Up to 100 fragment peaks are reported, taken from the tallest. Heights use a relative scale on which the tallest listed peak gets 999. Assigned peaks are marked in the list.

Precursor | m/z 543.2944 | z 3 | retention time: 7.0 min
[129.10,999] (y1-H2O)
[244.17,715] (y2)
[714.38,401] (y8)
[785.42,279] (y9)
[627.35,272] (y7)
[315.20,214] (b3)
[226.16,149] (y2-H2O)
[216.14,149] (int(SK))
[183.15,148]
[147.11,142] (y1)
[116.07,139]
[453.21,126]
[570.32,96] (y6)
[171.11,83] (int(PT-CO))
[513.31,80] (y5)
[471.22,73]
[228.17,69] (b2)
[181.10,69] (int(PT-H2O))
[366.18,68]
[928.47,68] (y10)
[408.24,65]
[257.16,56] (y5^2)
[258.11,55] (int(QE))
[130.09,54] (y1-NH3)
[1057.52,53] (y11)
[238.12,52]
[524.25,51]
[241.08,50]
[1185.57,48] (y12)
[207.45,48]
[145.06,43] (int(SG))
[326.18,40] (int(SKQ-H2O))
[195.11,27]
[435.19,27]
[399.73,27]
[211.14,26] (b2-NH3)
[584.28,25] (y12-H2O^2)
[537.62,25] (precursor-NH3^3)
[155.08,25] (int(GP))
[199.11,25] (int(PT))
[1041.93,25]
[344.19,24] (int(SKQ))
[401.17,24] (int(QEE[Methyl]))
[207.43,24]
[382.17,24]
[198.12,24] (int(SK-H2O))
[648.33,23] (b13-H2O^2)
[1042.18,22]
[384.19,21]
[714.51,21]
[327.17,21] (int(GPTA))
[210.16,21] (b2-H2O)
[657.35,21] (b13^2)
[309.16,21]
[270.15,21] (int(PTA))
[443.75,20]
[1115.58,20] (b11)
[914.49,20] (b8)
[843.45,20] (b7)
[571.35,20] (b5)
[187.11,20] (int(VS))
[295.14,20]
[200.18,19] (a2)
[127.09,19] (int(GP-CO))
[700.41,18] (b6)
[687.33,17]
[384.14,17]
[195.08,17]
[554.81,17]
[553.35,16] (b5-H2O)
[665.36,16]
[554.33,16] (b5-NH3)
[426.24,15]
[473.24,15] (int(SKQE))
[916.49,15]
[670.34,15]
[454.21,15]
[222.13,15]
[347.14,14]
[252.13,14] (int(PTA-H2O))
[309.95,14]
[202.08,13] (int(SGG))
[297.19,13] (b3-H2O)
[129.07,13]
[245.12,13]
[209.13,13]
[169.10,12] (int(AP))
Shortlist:
1. KVSKQEE[Methyl]ASGGPTAPK (0.90)
Mods: methylation on E7 | Elemental formula: C69H118N20O25 | Calculated monoisotopic mass: 1626.8577 Da | Intensity explained: 78% | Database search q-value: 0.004 | Observed mass: 1626.861 Da

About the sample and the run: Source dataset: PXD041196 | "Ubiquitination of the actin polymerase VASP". The sample was taken from Homo sapiens. Conditions of this sample: strain: HEK293; material: immunoprecipitated Myc-VASP gel band; genotype: overexpression of Myc-tagged human VASP; treatment: MG-132; dose: 10 µM; time: 1 h; extract: Myc immunoprecipitation. The protease used was trypsin. Instrument: Q Exactive HF; fragmentation: HCD.